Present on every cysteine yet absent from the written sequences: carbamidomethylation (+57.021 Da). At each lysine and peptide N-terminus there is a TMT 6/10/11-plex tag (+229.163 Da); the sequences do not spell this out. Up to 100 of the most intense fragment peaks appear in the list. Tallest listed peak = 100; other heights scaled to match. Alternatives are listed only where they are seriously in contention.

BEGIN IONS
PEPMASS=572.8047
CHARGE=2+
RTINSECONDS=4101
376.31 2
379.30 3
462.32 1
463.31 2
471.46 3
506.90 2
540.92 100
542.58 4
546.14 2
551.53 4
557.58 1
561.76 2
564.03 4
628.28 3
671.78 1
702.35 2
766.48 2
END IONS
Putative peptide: LFM[Oxidation]EGFR (tentative)
Precursor neutral mass: 1143.595 Da
Ion assignments: y3+ at 379.30; precursor-H2O++ at 564.03; b4+ at 766.48

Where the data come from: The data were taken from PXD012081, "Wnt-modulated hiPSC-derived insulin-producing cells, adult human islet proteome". The biological source of the sample is Homo sapiens. Sample conditions: run type: fraction series; material: hiPSC-derived pancreatic endocrine cells and adult pancreatic islets (mixed in TMT pool); extract: basic pH reversed-phase peptide fraction. Proteolytic enzyme: trypsin. Note that the data were acquired on Orbitrap Fusion with CID fragmentation. Low-resolution MS/MS; allow 0.5 m/z on fragment masses.